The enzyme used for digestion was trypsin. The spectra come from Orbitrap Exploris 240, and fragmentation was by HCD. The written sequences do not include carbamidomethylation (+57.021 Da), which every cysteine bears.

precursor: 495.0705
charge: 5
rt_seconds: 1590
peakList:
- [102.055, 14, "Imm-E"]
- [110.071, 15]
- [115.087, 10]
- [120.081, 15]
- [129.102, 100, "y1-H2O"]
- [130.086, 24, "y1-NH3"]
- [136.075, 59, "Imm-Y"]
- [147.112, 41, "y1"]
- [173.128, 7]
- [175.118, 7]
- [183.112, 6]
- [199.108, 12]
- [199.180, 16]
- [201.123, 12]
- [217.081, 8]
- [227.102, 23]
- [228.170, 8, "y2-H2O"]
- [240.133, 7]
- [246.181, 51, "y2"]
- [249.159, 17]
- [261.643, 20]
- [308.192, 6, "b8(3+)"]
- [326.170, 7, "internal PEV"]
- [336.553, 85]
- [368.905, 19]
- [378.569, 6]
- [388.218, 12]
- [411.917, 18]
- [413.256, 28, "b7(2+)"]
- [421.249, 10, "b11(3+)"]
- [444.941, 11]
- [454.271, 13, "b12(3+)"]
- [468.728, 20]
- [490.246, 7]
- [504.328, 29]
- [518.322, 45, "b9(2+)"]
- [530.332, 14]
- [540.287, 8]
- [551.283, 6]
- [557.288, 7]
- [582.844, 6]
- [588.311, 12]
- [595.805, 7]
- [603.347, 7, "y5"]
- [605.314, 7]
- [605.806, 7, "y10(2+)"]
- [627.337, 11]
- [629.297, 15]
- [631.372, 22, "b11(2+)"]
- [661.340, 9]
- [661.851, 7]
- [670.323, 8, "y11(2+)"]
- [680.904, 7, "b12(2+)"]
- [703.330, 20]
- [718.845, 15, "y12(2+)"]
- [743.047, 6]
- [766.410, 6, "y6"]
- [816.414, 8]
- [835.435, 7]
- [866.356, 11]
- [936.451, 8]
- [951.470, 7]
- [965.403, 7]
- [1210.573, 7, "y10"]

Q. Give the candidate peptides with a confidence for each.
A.
#1 IRRSPSKPLPEVTDEYKNDVK (prob. 99%)

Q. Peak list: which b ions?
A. b7, b8, b9, b11 and b12.

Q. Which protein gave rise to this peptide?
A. Lupus La protein (SSB, P05455), residues 89 to 109.